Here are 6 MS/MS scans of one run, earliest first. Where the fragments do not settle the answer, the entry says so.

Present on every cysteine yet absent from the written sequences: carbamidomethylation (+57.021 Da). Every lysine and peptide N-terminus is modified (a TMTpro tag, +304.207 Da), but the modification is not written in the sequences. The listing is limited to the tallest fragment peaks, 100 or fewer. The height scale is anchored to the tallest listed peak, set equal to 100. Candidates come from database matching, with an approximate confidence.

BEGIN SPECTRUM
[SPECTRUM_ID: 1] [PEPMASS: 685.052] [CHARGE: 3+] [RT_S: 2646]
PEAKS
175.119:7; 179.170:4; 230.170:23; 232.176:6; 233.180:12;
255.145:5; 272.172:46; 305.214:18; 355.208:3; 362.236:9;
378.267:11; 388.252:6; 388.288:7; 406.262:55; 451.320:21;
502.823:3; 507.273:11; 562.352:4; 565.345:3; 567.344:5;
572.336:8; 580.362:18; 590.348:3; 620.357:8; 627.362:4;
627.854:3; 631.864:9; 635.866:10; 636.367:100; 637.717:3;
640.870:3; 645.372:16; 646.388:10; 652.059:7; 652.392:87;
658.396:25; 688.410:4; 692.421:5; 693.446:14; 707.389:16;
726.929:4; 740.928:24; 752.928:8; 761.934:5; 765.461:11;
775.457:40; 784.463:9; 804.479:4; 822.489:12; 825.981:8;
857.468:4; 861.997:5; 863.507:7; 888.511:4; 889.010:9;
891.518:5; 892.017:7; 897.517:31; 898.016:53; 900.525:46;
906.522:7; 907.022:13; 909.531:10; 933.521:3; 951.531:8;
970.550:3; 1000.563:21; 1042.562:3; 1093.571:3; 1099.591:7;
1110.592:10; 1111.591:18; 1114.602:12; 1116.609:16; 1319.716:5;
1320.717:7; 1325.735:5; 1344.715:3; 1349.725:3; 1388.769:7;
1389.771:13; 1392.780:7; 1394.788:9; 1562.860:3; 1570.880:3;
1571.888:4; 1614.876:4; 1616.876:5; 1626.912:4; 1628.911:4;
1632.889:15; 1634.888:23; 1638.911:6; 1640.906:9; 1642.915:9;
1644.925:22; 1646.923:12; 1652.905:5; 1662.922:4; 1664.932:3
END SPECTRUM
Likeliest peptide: TPS(ph)KEEIEK
P(correct): 0.99
Cleavages seen: 7 of 8; Precursor neutral mass: 2052.134 Da
Peak assignments:
| m/z | ion |
|---|---|
| 305.214 | whole tag |
| 378.267 | a(1) |
| 406.262 | b(1) |
| 451.320 | y(1) |
| 502.823 | b(4)-H3PO4²⁺ |
| 562.352 | y(2)-H2O |
| 567.344 | b(5)-H3PO4²⁺ |
| 572.336 | b(3)-H3PO4 |
| 580.362 | y(2) |
| 631.864 | b(6)-H3PO4²⁺ |
| 652.392 | parent-H3PO4³⁺ |
| 688.410 | b(7)-H3PO4²⁺ |
| 692.421 | y(6)²⁺ |
| 693.446 | y(3) |
| 726.929 | y(7)-H3PO4²⁺ |
| 752.928 | b(8)-H3PO4²⁺ |
| 775.457 | y(8)-H3PO4²⁺ |
| 804.479 | y(4)-H2O |
| 822.489 | y(4) |
| 933.521 | y(5)-H2O |
| 951.531 | y(5) |

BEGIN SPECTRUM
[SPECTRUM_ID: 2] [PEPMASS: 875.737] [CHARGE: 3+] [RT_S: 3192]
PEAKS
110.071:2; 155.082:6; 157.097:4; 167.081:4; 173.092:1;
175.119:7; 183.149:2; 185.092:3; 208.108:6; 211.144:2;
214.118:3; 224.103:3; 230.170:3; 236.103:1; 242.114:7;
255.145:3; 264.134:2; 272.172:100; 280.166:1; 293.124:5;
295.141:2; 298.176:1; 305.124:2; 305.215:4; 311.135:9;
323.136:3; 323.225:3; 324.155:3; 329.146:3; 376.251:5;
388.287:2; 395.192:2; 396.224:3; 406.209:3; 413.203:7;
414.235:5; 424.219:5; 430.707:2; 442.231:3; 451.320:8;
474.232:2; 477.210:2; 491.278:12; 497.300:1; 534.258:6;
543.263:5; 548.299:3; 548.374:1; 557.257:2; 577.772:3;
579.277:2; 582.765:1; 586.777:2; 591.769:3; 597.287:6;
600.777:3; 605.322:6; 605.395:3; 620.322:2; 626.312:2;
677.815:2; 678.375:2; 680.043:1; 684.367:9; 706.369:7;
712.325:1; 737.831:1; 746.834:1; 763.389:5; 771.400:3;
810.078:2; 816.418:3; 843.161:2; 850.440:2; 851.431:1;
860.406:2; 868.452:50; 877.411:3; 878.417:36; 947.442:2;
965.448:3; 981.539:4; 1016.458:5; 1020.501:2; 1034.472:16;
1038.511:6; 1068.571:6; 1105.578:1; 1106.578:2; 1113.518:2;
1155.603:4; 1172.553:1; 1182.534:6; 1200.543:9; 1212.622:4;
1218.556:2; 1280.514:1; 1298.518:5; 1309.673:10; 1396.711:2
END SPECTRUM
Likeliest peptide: ADGGTGDSS(ph)PSPGSSLPSPLSDPR
P(correct): 0.95
Cleavages seen: 20 of 23; Precursor neutral mass: 2624.189 Da
Peak assignments:
| m/z | ion |
|---|---|
| 155.082 | PG internal |
| 157.097 | PS-CO internal |
| 167.081 | PS-H2O internal |
| 175.119 | y(1) |
| 183.149 | LP-CO internal |
| 185.092 | PS internal |
| 211.144 | LP internal |
| 224.103 | SPG-H2O internal |
| 242.114 | SPG internal |
| 255.145 | y(2)-NH3 |
| 272.172 | y(2) |
| 280.166 | SLP-H2O internal |
| 298.176 | SLP internal |
| 305.215 | whole tag |
| 329.146 | SPGS internal |
| 376.251 | b(1) |
| 413.203 | PLSD internal |
| 442.231 | PGSSL internal |
| 474.232 | y(4) |
| 491.278 | b(2) |
| 548.299 | b(3) |
| 597.287 | PSPLSD internal |
| 605.322 | b(4) |
| 678.375 | a(5) |
| 684.367 | y(6) |
| 706.369 | b(5) |
| 763.389 | b(6) |
| 771.400 | y(7) |
| 850.440 | y(8)-H2O |
| 851.431 | y(8)-NH3 |
| 860.406 | b(7)-H2O |
| 868.452 | y(8) |
| 878.417 | b(7) |
| 947.442 | b(8)-H2O |
| 965.448 | b(8) |
| 981.539 | y(9) |
| 1034.472 | b(9)-H3PO4 |
| 1068.571 | y(10) |
| 1155.603 | y(11) |
| 1212.622 | y(12) |
| 1218.556 | b(11)-H3PO4 |
| 1298.518 | b(11)-H2O |
| 1309.673 | y(13) |
| 1396.711 | y(14) |

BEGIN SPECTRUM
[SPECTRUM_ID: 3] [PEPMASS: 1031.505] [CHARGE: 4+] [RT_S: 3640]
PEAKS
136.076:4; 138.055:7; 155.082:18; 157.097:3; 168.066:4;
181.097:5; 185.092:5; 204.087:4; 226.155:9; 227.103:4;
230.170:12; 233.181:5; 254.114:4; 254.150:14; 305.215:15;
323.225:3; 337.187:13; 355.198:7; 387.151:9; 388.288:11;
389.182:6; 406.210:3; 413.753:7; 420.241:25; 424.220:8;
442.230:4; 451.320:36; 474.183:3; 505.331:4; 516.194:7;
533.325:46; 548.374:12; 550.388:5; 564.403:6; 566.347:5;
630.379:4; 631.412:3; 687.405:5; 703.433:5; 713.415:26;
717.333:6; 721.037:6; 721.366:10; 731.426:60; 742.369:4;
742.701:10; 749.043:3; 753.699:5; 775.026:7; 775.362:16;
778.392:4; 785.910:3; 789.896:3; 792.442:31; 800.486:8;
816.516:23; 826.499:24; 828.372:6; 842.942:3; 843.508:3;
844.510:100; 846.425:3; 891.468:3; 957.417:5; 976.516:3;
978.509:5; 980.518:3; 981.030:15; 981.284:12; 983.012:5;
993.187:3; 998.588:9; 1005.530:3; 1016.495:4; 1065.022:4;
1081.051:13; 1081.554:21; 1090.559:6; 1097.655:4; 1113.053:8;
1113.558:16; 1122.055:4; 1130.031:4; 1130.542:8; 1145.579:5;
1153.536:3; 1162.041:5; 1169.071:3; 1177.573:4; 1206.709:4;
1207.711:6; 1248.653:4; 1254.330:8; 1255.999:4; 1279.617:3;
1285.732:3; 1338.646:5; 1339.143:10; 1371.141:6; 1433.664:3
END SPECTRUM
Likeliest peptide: DLPTIPGVTSPSSDEPPM(ox)EASQSHLRNS(ph)PEDK
P(correct): 0.65
Close rivals: DLPTIPGVTSPSSDEPPM(ox)EASQS(ph)HLRNSPEDK [0.10]; DLPTIPGVTSPSSDEPPM(ox)EAS(ph)QSHLRNSPEDK [0.10]
Precursor neutral mass: 4121.991 Da
Peak assignments (top candidate):
| m/z | ion |
|---|---|
| 155.082 | PG internal |
| 157.097 | GV internal |
| 185.092 | SP internal |
| 227.103 | EP internal |
| 254.150 | PGV internal |
| 305.215 | whole tag |
| 355.198 | PGVT internal |
| 387.151 | PSSD internal |
| 420.241 | b(1) |
| 442.230 | PGVTS internal |
| 451.320 | y(1) |
| 505.331 | a(2) |
| 516.194 | PSSDE internal |
| 533.325 | b(2) |
| 566.347 | y(2) |
| 630.379 | b(3) |
| 703.433 | a(4) |
| 713.415 | b(4)-H2O |
| 731.426 | b(4) |
| 775.026 | y(17)³⁺ |
| 775.362 | y(17)³⁺ M+1 |
| 792.442 | y(4) |
| 816.516 | a(5) |
| 826.499 | b(5)-H2O |
| 844.510 | b(5) |
| 998.588 | b(7) |
| 1097.655 | b(8) |
| 1113.053 | y(17)-H3PO4²⁺ |
| 1113.558 | y(17)-H3PO4²⁺ M+1 |
| 1153.536 | y(17)-NH3²⁺ |
| 1162.041 | y(17)²⁺ |
| 1177.573 | y(18)-H3PO4²⁺ |
| 1285.732 | b(10) |

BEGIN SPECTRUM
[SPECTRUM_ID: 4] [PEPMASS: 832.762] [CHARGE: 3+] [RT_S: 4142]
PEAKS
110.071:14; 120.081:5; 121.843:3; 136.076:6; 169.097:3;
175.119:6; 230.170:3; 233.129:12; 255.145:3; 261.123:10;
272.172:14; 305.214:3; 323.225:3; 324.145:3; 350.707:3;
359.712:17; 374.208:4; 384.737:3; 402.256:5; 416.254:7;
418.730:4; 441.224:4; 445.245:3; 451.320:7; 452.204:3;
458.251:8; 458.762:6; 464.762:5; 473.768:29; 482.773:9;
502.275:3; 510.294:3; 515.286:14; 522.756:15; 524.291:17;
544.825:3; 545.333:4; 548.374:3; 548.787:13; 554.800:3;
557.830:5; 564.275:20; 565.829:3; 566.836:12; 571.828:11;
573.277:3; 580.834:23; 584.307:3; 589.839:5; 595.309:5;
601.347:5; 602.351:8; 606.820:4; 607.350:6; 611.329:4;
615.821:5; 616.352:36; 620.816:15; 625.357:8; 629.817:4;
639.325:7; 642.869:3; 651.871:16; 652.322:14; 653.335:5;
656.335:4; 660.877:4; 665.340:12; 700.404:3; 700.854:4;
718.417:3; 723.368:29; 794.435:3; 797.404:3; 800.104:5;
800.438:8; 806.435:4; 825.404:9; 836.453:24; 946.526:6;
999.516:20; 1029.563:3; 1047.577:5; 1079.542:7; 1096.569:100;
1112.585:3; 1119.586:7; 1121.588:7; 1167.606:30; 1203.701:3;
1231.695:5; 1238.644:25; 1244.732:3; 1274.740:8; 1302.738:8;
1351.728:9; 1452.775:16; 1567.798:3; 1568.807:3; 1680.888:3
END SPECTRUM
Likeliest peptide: RTSS(ph)LDTLAAPYLAGHWPR
P(correct): 0.60
Close rivals: RTS(ph)SLDTLAAPYLAGHWPR [0.30]; RT(ph)SSLDTLAAPYLAGHWPR [0.10]
Precursor neutral mass: 2495.264 Da
Peak assignments (top candidate):
| m/z | ion |
|---|---|
| 110.071 | imm(H) |
| 136.076 | imm(Y) |
| 169.097 | AP internal |
| 175.119 | y(1) |
| 233.129 | PY-CO internal |
| 255.145 | y(2)-NH3 |
| 261.123 | PY internal |
| 272.172 | y(2) |
| 305.214 | whole tag |
| 324.145 | HW internal |
| 359.712 | b(4)-H3PO4²⁺ |
| 374.208 | PYL internal |
| 416.254 | b(5)-H3PO4²⁺ |
| 418.730 | y(7)²⁺ |
| 441.224 | y(3)-NH3 |
| 445.245 | APYL internal |
| 452.204 | AGHW internal |
| 458.251 | y(3) |
| 473.768 | b(6)-H3PO4²⁺ |
| 522.756 | b(6)²⁺ |
| 524.291 | b(7)-H3PO4²⁺ |
| 545.333 | b(2)-NH3 |
| 548.787 | y(9)²⁺ |
| 564.275 | b(7)-H2O²⁺ |
| 573.277 | b(7)²⁺ |
| 580.834 | b(8)-H3PO4²⁺ |
| 584.307 | y(10)²⁺ |
| 595.309 | y(4) |
| 616.352 | b(9)-H3PO4²⁺ |
| 620.816 | b(8)-H2O²⁺ |
| 629.817 | b(8)²⁺ |
| 639.325 | PYLAGH internal |
| 651.871 | b(10)-H3PO4²⁺ |
| 656.335 | b(9)-H2O²⁺ |
| 665.340 | b(9)²⁺ |
| 700.404 | b(11)-H3PO4²⁺ |
| 700.854 | b(10)²⁺ |
| 718.417 | b(4)-H3PO4 |
| 723.368 | y(6) |
| 800.104 | parent-H3PO4³⁺ |
| 800.438 | parent-H3PO4³⁺ M+1 |
| 836.453 | y(7) |
| 946.526 | b(6)-H3PO4 |
| 999.516 | y(8) |
| 1047.577 | b(7)-H3PO4 |
| 1079.542 | y(9)-NH3 |
| 1096.569 | y(9) |
| 1167.606 | y(10) |
| 1231.695 | b(9)-H3PO4 |
| 1238.644 | y(11) |
| 1302.738 | b(10)-H3PO4 |
| 1351.728 | y(12) |
| 1452.775 | y(13) |
| 1567.798 | y(14) |
| 1568.807 | y(14) M+1 |
| 1680.888 | y(15) |

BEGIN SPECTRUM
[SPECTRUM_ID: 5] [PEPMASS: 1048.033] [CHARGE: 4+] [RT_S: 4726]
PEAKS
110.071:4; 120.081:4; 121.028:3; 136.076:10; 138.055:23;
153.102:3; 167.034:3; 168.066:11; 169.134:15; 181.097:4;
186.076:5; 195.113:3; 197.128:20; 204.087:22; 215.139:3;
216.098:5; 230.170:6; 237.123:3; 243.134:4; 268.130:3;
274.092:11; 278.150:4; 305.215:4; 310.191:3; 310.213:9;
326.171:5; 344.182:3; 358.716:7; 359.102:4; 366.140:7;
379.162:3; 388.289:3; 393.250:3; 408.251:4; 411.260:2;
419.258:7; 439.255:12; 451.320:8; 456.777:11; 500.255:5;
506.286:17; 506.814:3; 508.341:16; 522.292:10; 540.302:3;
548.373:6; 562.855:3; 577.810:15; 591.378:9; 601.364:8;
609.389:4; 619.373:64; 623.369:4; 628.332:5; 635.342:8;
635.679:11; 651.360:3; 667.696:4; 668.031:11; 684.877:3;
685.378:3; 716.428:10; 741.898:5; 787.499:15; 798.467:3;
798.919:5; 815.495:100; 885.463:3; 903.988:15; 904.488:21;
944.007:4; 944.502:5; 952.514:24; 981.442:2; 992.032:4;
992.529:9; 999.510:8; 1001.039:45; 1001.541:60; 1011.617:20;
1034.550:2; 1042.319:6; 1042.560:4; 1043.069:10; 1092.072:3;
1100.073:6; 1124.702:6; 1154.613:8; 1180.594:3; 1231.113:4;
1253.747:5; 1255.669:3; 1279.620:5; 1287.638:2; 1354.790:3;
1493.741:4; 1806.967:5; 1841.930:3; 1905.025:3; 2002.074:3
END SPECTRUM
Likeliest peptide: NSLPVPVLETYNTCDT(ph)PPPLNNLTPYRDDGK
P(correct): 0.90
Cleavages seen: 20 of 30; Precursor neutral mass: 4188.103 Da
Peak assignments:
| m/z | ion |
|---|---|
| 136.076 | imm(Y) |
| 169.134 | PV-CO internal |
| 195.113 | PP internal |
| 197.128 | PV internal |
| 215.139 | LT internal |
| 216.098 | NT internal |
| 243.134 | LE internal |
| 305.215 | whole tag |
| 310.213 | LPV internal |
| 326.171 | LET-H2O internal |
| 344.182 | LET internal |
| 379.162 | TYN internal |
| 393.250 | PVPV internal |
| 419.258 | b(1) |
| 439.255 | PVLE internal |
| 451.320 | y(1) |
| 506.286 | b(2) |
| 508.341 | y(2) |
| 540.302 | PVLET internal |
| 577.810 | y(7)²⁺ |
| 591.378 | a(3) |
| 601.364 | b(3)-H2O |
| 619.373 | b(3) |
| 623.369 | y(3) |
| 628.332 | y(8)²⁺ |
| 635.342 | y(14)³⁺ |
| 635.679 | y(14)³⁺ M+1 |
| 667.696 | y(15)³⁺ |
| 684.877 | y(9)²⁺ |
| 685.378 | y(9)²⁺ M+1 |
| 716.428 | b(4) |
| 741.898 | y(10)²⁺ |
| 787.499 | a(5) |
| 798.467 | b(5)-NH3 |
| 798.919 | y(11)²⁺ |
| 815.495 | b(5) |
| 903.988 | y(13)²⁺ |
| 904.488 | y(13)²⁺ M+1 |
| 944.007 | y(14)-NH3²⁺ |
| 944.502 | y(14)-NH3²⁺ M+1 |
| 952.514 | y(14)²⁺ |
| 992.032 | y(15)-H2O²⁺ |
| 992.529 | y(15)-NH3²⁺ |
| 1001.039 | y(15)²⁺ |
| 1001.541 | y(15)²⁺ M+1 |
| 1011.617 | b(7) |
| 1042.560 | y(16)-H3PO4²⁺ |
| 1043.069 | y(16)-H3PO4²⁺ M+1 |
| 1100.073 | y(17)-H3PO4²⁺ |
| 1124.702 | b(8) |
| 1154.613 | y(7) |
| 1253.747 | b(9) |
| 1255.669 | y(8) |
| 1287.638 | y(20)-H3PO4²⁺ |
| 1354.790 | b(10) |
| 1806.967 | y(13) |

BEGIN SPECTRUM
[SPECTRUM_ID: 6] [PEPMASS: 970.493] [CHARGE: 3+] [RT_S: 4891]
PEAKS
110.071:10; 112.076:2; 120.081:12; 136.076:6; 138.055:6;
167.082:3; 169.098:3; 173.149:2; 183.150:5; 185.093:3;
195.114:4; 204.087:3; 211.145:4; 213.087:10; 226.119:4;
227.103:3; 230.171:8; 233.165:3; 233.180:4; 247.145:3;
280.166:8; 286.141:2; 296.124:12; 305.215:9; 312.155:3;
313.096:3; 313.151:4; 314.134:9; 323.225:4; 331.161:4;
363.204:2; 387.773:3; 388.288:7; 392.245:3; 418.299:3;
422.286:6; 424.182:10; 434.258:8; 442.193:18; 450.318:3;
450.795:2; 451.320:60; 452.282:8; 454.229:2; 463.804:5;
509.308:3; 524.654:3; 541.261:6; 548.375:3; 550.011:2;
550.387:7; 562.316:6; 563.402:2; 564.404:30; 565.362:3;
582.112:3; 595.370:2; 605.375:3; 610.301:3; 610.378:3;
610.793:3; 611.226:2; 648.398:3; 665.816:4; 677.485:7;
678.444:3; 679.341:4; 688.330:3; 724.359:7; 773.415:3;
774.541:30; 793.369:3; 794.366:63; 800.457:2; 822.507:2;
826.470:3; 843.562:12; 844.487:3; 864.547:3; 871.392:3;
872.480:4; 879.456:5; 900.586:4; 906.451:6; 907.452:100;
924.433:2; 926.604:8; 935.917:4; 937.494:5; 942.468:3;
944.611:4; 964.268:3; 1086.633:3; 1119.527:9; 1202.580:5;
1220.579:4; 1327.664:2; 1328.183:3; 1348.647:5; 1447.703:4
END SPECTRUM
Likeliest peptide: EMNDLPDTQVFICTS(ph)PLLK
P(correct): 0.99
Cleavages seen: 12 of 18; Precursor neutral mass: 2908.457 Da
Peak assignments:
| m/z | ion |
|---|---|
| 120.081 | imm(F) |
| 183.150 | LP-CO internal |
| 185.093 | PD-CO internal |
| 211.145 | LP internal |
| 213.087 | PD internal |
| 247.145 | VF internal |
| 296.124 | PDT-H2O internal |
| 305.215 | whole tag |
| 314.134 | PDT internal |
| 387.773 | y(4)²⁺ |
| 422.286 | y(5)-H3PO4²⁺ |
| 434.258 | b(1) |
| 442.193 | PDTQ internal |
| 451.320 | y(1) |
| 541.261 | PDTQV internal |
| 564.404 | y(2) |
| 677.485 | y(3) |
| 679.341 | b(3) |
| 688.330 | PDTQVF internal |
| 774.541 | y(4) |
| 794.366 | b(4) |
| 843.562 | y(5)-H3PO4 |
| 879.456 | a(5) |
| 907.452 | b(5) |
| 944.611 | y(6)-H3PO4 |
| 1119.527 | b(7) |
| 1220.579 | b(8) |
| 1348.647 | b(9) |
| 1447.703 | b(10) |

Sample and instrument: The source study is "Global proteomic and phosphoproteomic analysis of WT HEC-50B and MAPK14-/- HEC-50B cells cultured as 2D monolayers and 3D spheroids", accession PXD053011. Source species: Homo sapiens. CSK lysis, reduction/alkylation, LysC/trypsin digestion, TMTpro 16plex labelling, pooling, high pH reversed-phase fractionation, Fe-NTA phosphopeptide enrichment; nanoLC on Aurora C18, 100 min gradient, Orbitrap Exploris 480 turboTMTpro, HCD. Experimental condition: strain: HEC-50B; material: cells; time: 12 days culture; extract: phosphopeptides (Fe-NTA enrichment); mixed conditions: wild type and MAPK14 knockout, 2D monolayer and 3D spheroid; fraction: 1. Digestion enzyme: trypsin. Precursors were fragmented using HCD; instrument: Orbitrap Exploris 480.